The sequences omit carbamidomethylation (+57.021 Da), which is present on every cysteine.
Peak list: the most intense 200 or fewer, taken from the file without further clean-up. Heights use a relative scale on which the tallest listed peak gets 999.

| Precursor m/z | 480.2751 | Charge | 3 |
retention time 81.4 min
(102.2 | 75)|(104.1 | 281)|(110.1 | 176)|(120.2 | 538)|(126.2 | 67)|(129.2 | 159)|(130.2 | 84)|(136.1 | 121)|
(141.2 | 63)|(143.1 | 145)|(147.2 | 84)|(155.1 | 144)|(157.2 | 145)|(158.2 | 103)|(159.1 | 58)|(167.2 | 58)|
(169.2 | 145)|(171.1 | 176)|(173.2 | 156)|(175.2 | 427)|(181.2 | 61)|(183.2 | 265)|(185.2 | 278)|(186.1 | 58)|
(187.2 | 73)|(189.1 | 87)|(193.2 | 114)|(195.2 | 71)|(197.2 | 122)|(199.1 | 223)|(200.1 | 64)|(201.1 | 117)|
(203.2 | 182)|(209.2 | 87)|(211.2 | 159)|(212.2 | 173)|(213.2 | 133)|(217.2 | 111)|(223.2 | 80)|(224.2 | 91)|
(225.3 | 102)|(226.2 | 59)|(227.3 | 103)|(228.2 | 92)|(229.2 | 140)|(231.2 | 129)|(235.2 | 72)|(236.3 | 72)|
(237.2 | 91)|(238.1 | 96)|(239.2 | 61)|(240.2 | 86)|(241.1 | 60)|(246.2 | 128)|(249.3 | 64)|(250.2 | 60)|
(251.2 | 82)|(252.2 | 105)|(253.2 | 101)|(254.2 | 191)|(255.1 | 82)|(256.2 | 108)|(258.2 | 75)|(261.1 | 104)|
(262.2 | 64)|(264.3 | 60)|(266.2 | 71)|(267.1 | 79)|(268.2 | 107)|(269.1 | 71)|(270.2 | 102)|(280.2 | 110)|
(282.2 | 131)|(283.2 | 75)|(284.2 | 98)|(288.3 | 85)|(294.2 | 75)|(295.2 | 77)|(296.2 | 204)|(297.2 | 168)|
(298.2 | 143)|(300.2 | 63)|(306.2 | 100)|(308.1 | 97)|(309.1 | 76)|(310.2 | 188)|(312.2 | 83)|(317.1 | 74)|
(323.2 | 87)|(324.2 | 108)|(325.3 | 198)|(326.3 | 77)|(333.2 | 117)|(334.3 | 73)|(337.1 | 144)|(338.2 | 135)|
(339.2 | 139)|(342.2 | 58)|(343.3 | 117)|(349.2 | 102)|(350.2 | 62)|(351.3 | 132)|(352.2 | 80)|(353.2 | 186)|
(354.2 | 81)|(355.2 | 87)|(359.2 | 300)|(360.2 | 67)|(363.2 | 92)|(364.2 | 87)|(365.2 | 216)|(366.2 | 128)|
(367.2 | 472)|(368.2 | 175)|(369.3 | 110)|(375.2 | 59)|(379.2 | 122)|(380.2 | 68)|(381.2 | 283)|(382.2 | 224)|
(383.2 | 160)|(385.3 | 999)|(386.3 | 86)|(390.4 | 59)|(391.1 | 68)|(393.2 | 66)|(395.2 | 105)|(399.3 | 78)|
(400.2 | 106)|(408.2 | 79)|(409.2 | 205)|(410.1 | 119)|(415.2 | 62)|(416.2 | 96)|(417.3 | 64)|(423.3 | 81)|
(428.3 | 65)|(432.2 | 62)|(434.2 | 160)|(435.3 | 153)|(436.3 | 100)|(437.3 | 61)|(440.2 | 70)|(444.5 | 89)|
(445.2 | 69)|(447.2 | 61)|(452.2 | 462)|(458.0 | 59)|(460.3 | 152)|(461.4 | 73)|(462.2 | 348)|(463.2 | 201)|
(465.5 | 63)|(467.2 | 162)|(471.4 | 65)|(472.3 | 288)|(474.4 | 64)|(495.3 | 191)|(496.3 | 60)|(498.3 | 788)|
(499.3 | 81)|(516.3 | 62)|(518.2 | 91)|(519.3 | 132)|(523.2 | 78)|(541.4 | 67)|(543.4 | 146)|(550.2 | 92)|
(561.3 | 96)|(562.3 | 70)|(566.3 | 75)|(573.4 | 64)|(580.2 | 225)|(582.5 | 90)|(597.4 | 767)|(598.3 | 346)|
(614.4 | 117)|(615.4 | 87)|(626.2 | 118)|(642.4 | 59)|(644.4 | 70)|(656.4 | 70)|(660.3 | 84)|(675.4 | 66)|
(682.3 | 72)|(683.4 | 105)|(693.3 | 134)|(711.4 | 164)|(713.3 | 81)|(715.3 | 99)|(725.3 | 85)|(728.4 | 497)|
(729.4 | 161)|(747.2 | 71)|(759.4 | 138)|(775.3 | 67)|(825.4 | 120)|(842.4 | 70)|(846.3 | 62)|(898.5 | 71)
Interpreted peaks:
104.1  M immonium
175.2  y1
189.1  a2
270.2  y2-H2O
367.2  y3-H2O
385.3  y3
386.3  y3 isotope
462.2  b10-H2O(2+)
498.3  y4
499.3  y4 isotope
523.2  b6-H2O
597.4  y5
711.4  b8
728.4  y6
729.4  y6 isotope
842.4  b9
898.5  y8
Putative peptide: ESPGGLGIMVIPLR
Confidence: secure
PTMs: none
Elemental formula: C64H111N17O18S
Calculated mass: 1437.8014 Da
Error: +1.5 ppm
Backbone bonds with an ion: 6 of 13
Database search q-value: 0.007
Order not shown by the fragments: E1-L6, G7-I8, P12-L13

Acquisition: The sample was taken from Salmonella phage SPN3US. Sample conditions: material: cells; medium: M9CA medium with glucose. Enzyme used for proteolysis: trypsin. The measurements were made on Orbitrap Fusion Lumos. Fragment tolerance: 0.5 m/z.